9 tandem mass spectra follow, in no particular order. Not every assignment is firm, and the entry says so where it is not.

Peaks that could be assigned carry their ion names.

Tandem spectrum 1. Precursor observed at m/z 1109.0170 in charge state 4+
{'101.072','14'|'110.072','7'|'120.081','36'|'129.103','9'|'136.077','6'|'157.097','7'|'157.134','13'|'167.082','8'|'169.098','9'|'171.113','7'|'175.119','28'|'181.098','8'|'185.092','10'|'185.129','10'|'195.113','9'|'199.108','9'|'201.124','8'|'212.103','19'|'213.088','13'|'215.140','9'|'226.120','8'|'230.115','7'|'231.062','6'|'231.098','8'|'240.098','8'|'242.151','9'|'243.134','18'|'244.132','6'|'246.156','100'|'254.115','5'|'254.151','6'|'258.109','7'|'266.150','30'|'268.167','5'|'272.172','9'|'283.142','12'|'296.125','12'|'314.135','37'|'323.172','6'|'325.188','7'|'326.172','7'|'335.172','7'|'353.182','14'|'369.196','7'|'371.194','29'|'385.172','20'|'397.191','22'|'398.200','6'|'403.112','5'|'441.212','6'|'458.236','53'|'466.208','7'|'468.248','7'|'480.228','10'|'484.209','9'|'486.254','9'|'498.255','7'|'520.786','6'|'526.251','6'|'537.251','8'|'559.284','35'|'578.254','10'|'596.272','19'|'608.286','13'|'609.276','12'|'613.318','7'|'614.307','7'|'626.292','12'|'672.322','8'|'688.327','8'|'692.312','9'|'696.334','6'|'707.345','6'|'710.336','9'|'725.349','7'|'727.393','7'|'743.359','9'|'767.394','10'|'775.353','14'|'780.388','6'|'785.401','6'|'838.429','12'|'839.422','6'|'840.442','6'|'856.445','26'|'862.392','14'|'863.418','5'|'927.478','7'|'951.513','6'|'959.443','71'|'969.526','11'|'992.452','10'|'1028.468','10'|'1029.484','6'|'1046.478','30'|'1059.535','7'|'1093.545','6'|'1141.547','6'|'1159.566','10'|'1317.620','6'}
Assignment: not identified

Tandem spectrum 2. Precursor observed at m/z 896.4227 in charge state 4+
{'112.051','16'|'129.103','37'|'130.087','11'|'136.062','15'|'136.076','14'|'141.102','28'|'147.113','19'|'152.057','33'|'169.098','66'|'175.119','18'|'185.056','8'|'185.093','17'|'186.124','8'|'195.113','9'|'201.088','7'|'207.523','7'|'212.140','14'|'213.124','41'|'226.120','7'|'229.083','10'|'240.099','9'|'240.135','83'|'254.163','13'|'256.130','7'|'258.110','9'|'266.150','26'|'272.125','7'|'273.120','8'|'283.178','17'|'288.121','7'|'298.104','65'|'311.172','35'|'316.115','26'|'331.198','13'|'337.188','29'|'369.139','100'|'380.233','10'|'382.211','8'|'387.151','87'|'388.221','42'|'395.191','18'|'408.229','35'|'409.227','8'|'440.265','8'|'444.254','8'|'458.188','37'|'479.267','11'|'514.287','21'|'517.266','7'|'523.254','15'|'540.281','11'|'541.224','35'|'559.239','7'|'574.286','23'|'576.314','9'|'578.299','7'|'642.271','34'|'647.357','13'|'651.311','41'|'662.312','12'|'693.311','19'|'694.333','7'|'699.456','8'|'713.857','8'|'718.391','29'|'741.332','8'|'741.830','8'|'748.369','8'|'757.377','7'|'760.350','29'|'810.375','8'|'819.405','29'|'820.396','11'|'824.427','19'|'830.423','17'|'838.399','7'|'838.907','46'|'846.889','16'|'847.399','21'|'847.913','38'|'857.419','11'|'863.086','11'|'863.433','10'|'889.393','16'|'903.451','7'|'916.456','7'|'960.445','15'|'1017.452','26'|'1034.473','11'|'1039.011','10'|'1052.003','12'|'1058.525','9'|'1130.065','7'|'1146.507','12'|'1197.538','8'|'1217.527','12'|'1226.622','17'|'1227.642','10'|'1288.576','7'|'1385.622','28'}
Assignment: none found

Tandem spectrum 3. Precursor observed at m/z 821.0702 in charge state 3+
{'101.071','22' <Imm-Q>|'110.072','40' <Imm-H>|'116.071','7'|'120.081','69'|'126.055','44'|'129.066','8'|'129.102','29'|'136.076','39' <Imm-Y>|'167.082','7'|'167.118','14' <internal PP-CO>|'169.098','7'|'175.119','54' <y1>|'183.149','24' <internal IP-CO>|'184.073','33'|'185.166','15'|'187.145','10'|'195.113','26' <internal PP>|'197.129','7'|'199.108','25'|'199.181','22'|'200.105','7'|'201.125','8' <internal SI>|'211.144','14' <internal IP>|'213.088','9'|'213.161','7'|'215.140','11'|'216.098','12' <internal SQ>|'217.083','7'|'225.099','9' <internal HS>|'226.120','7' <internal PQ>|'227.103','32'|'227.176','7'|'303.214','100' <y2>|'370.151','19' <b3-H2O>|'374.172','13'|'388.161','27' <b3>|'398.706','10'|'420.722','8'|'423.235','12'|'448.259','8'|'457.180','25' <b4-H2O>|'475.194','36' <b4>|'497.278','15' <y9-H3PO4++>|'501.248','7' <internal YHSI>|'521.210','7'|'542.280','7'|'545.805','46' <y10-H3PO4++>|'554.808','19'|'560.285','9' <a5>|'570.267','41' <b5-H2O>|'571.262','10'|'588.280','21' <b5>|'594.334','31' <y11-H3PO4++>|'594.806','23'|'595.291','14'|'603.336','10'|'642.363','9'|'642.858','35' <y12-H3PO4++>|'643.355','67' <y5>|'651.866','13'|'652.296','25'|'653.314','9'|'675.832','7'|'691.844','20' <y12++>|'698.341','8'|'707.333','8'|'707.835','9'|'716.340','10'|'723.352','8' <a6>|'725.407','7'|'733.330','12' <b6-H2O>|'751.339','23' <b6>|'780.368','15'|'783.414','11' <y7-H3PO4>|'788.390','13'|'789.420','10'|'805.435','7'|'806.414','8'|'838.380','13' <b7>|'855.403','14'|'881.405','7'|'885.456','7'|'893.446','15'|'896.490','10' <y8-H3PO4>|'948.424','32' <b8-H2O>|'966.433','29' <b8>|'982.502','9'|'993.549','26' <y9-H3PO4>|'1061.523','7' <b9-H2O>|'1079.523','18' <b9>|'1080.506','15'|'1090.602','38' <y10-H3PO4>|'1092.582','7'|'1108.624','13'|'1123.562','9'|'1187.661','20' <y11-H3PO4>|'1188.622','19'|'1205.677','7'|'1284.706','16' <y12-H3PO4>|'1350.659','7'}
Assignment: SYHSIYSQIPPPPLAS(+79.97)PQDKR
Certainty: 99%

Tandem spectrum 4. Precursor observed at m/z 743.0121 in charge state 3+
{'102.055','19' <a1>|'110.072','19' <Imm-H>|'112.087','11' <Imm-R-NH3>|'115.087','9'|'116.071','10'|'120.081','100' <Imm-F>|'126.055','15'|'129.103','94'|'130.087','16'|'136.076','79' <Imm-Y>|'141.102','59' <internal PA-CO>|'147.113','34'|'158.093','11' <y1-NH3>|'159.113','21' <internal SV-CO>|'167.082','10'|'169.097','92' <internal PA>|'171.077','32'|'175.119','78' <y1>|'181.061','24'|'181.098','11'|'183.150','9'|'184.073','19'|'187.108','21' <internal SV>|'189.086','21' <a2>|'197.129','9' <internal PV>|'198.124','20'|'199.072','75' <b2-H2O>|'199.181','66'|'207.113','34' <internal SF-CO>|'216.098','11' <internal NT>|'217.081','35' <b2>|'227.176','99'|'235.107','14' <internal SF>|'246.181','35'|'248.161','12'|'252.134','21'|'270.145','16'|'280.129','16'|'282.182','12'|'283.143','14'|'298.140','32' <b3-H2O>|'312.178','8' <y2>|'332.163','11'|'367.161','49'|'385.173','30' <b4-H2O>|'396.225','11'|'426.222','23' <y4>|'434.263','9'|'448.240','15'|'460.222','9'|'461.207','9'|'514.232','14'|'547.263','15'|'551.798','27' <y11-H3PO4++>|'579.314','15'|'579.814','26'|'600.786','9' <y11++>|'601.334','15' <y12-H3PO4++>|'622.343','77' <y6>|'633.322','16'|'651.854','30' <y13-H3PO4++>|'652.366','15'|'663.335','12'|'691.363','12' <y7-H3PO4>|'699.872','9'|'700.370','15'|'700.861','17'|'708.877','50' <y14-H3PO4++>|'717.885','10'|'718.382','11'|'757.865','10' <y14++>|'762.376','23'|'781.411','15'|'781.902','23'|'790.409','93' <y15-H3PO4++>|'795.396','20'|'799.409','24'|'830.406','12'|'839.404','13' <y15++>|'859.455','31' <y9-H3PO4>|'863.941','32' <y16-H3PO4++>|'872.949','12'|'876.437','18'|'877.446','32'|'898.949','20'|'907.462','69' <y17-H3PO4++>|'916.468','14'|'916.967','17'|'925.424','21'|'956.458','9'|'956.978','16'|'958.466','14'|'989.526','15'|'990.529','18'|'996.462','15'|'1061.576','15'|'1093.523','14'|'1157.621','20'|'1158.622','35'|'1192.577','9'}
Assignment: ESVSFYNTVSRPAS(+79.97)PVGGHR
Certainty: 99%

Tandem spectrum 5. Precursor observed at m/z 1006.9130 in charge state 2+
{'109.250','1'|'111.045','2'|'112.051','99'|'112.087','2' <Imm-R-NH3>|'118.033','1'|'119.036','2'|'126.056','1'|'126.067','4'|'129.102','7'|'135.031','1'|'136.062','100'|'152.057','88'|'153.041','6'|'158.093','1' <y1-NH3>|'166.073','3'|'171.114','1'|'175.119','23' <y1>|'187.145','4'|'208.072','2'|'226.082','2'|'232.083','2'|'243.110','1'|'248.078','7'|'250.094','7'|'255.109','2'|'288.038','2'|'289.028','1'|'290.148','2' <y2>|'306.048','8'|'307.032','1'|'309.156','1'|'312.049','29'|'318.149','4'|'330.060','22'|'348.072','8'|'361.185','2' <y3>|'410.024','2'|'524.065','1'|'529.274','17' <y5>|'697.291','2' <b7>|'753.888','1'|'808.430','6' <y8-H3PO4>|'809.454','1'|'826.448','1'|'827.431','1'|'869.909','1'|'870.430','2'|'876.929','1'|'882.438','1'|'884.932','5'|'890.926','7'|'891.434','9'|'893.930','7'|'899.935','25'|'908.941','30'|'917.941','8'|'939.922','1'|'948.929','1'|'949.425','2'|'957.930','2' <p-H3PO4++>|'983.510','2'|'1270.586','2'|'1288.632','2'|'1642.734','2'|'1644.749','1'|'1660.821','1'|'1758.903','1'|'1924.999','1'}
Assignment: ESSAQGHS(+79.97)SRPIS(+79.97)PAADR
Certainty: 20%
Alternatives: ESSAQGHSS(+79.97)RPIS(+79.97)PAADR (15%); ES(+79.97)SAQGHSSRPIS(+79.97)PAADR (15%); ESS(+79.97)AQGHSSRPIS(+79.97)PAADR (10%)
Same sequence; the site is what is uncertain.

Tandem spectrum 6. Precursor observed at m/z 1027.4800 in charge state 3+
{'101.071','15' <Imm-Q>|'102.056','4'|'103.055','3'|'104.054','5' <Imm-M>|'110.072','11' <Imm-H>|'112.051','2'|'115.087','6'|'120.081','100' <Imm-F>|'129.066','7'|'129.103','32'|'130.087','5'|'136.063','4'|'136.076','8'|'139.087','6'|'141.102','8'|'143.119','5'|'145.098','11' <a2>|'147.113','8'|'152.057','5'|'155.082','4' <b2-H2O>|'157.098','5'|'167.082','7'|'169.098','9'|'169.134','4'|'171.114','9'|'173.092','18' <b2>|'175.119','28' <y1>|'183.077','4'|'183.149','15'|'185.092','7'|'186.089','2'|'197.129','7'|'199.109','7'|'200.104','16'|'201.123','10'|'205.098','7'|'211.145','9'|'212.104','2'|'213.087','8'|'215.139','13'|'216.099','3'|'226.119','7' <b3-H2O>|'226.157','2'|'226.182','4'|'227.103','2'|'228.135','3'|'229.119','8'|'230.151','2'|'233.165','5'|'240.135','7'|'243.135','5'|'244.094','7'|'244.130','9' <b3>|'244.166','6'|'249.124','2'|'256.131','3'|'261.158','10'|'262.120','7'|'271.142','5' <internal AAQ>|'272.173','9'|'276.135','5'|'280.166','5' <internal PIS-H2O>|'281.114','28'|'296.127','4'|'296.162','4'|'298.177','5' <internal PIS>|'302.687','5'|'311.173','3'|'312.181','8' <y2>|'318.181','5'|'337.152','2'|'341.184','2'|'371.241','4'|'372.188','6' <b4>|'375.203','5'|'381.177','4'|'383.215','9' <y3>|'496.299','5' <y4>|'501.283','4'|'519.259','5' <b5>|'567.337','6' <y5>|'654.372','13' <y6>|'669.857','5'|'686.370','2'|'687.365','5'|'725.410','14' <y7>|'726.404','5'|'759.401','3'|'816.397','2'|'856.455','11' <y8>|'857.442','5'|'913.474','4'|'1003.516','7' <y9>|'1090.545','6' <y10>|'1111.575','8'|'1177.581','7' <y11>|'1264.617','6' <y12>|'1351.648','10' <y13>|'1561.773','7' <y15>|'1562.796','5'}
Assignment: TAAQFSVSPSTFQS(+79.97)PISSSSFMASALAHR
Certainty: 45%
Alternatives: TAAQFSVS(+79.97)PSTFQSPISSSSFMASALAHR (35%); TAAQFS(+79.97)VSPSTFQSPISSSSFMASALAHR (10%); TAAQFSVSPS(+79.97)TFQSPISSSSFMASALAHR (5%)
Same sequence; the site is what is uncertain.

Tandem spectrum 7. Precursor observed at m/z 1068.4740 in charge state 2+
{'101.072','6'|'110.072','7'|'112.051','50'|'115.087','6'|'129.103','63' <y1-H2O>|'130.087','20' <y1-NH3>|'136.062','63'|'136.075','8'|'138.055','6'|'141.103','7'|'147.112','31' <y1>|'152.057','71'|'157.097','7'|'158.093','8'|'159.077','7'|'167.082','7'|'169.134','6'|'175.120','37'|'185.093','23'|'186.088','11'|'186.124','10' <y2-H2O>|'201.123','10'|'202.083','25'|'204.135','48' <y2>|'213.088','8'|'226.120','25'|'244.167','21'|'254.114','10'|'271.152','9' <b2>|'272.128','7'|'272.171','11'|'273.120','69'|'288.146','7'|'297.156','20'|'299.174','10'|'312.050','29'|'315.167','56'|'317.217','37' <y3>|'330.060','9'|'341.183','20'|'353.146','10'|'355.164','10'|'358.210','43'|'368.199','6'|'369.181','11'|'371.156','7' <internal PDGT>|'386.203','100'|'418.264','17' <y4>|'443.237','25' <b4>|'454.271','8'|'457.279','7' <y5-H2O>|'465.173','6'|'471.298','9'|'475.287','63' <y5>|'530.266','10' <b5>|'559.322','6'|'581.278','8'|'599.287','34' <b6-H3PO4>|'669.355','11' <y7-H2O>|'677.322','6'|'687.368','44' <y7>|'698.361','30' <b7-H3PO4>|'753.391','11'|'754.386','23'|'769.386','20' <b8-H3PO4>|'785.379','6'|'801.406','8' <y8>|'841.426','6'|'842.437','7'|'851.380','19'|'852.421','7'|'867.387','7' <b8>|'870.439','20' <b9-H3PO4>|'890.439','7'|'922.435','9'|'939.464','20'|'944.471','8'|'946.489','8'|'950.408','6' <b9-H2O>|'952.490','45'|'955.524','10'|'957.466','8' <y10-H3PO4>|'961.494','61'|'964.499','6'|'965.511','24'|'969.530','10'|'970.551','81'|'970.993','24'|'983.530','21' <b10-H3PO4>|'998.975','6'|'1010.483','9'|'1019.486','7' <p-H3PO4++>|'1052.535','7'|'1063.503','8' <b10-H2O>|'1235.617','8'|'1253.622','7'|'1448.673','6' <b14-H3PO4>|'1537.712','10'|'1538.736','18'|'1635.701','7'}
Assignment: RNTASS(+79.97)VATLS(+79.97)SNPDGTLGK
Certainty: 85%
Alternatives: RNTASS(+79.97)VATLSS(+79.97)NPDGTLGK (5%); RNTAS(+79.97)SVATLS(+79.97)SNPDGTLGK (5%)
Same sequence; the site is what is uncertain.

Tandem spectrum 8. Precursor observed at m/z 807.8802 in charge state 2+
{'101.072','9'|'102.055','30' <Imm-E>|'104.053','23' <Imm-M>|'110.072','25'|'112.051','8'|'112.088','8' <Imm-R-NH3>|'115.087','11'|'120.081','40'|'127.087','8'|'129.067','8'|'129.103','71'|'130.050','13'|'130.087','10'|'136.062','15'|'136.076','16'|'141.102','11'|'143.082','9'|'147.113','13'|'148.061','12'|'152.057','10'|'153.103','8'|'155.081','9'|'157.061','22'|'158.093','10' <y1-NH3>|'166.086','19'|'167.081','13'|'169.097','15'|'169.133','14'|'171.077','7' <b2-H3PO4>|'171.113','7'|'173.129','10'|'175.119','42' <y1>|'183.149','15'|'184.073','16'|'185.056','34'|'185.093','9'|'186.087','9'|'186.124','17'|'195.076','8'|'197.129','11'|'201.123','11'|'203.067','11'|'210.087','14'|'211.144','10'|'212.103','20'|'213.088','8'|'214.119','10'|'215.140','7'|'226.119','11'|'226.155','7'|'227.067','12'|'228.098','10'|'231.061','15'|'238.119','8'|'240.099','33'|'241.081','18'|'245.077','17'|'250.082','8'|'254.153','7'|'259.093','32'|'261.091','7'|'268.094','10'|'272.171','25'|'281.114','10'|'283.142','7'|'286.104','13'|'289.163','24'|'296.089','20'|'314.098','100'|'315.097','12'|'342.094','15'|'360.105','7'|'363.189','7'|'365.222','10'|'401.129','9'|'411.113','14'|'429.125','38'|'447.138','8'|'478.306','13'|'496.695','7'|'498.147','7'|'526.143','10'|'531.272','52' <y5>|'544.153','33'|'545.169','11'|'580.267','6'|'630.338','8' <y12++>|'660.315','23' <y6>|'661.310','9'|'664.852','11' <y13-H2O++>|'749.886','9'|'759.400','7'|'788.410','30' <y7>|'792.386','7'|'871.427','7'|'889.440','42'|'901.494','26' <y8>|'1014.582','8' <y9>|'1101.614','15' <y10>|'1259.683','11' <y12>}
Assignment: S(+79.97)TSSASLLKEPAGMR
Certainty: 50%
Alternatives: STS(+79.97)SASLLKEPAGMR (40%); ST(+79.97)SSASLLKEPAGMR (5%)
Same sequence; the site is what is uncertain.

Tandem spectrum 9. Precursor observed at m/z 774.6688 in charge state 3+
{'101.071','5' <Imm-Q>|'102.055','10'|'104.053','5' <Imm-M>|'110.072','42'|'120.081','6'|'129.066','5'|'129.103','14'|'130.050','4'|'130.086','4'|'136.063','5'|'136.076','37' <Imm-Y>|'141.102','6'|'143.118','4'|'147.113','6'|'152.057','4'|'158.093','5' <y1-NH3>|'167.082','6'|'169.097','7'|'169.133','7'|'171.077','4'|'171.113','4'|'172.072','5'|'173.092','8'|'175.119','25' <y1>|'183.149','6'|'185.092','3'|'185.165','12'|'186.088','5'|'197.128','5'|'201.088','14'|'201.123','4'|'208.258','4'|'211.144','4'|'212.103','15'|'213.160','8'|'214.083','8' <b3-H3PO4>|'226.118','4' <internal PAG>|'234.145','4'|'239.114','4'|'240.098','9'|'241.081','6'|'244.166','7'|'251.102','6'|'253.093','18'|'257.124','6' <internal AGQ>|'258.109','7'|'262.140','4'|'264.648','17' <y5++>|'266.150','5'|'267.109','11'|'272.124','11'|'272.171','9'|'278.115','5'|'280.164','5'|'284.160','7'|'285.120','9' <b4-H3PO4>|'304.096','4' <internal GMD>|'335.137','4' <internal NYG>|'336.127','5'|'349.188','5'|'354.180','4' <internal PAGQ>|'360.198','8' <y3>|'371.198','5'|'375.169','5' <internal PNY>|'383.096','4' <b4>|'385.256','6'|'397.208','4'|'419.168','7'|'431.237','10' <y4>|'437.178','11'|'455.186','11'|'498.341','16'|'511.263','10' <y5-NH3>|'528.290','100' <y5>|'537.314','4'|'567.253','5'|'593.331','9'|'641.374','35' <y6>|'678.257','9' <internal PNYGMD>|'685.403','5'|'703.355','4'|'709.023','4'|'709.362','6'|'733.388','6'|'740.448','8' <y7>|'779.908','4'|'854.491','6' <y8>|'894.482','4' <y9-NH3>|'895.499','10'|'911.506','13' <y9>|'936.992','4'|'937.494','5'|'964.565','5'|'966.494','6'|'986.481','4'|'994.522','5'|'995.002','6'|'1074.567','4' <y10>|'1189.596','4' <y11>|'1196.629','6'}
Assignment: S(+79.97)SGASTPNYGMDYGNVLPAGQR
Certainty: 40%
Alternatives: SS(+79.97)GASTPNYGMDYGNVLPAGQR (35%); SSGAST(+79.97)PNYGMDYGNVLPAGQR (15%); SSGAS(+79.97)TPNYGMDYGNVLPAGQR (5%)
Same sequence; the site is what is uncertain.

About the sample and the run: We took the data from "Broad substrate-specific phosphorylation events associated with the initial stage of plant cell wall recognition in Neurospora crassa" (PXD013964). Sample: Neurospora crassa. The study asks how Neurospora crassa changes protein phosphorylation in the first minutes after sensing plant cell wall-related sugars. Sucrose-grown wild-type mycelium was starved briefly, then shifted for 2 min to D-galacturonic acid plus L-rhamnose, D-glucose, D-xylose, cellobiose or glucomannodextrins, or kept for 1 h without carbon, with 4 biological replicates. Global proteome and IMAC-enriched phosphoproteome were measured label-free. Digestion protease: trypsin. Data acquired on Q Exactive.